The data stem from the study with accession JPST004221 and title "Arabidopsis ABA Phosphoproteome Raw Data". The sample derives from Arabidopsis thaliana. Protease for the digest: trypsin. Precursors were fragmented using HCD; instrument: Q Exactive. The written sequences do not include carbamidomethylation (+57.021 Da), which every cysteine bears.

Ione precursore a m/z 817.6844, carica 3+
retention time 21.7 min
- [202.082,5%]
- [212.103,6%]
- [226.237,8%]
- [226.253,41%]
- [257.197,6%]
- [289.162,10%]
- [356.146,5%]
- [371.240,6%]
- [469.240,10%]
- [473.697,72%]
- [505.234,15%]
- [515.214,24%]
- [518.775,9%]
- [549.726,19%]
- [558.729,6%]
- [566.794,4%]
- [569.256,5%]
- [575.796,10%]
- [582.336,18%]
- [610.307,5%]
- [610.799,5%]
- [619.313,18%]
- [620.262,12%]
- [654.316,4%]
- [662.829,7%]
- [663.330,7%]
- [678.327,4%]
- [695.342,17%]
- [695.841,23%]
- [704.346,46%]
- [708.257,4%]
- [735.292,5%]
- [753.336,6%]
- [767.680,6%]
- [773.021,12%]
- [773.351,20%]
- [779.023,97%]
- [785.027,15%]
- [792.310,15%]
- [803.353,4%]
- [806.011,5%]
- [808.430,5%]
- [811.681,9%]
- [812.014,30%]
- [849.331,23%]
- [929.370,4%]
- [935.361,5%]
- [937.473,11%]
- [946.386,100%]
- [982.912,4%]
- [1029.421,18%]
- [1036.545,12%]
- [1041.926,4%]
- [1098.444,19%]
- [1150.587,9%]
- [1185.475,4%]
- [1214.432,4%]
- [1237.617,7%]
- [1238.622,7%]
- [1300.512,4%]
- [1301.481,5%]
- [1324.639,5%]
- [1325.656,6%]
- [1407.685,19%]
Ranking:
- KKNPNPEEVNSST[Phospho]PGGDDSENR: 99%
Modified residues: phosphorylation on T13; Chemical formula: C94H152N31O44P; Share of listed intensity explained: 67%; Bonds covered: 16 of 21; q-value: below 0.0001; Residues whose order the peaks leave open: P4-N5, P6-E7, S19-E20, N21-R22
Marked peaks:
- [202.082,5%] (internal NS)
- [212.103,6%] (internal NP)
- [226.237,8%] (?)
- [226.253,41%] (?)
- [257.197,6%] (b2)
- [289.162,10%] (y2)
- [356.146,5%] (internal PEE)
- [371.240,6%] (b3)
- [469.240,10%] (b8^2)
- [473.697,72%] (y9^2)
- [505.234,15%] (y4)
- [515.214,24%] (y10-98^2)
- [518.775,9%] (b9^2)
- [549.726,19%] (?)
- [558.729,6%] (y11-98^2)
- [566.794,4%] (b10-18^2)
- [569.256,5%] (internal PEEVN)
- [575.796,10%] (b10^2)
- [582.336,18%] (b5)
- [610.307,5%] (b11-18^2)
- [610.799,5%] (b11-17^2)
- [619.313,18%] (b11^2)
- [620.262,12%] (y5)
- [654.316,4%] (b12-17^2)
- [662.829,7%] (b12^2)
- [663.330,7%] (b12^2 M+1)
- [678.327,4%] (?)
- [695.342,17%] (?)
- [695.841,23%] (?)
- [704.346,46%] (b13-98^2)
- [708.257,4%] (y13^2)
- [735.292,5%] (y6)
- [753.336,6%] (b13^2)
- [767.680,6%] (?)
- [773.021,12%] (?)
- [773.351,20%] (?)
- [779.023,97%] (?)
- [785.027,15%] (parent-98^3)
- [792.310,15%] (y7)
- [803.353,4%] (?)
- [806.011,5%] (?)
- [808.430,5%] (b7)
- [811.681,9%] (parent-18^3)
- [812.014,30%] (parent-17^3)
- [849.331,23%] (y8)
- [929.370,4%] (?)
- [935.361,5%] (y17^2)
- [937.473,11%] (b8)
- [946.386,100%] (y9)
- [982.912,4%] (?)
- [1029.421,18%] (y10-98)
- [1036.545,12%] (b9)
- [1041.926,4%] (?)
- [1098.444,19%] (?)
- [1150.587,9%] (b10)
- [1185.475,4%] (?)
- [1214.432,4%] (y11)
- [1237.617,7%] (b11)
- [1238.622,7%] (b11 M+1)
- [1300.512,4%] (?)
- [1301.481,5%] (?)
- [1324.639,5%] (b12)
- [1325.656,6%] (?)
- [1407.685,19%] (b13-98)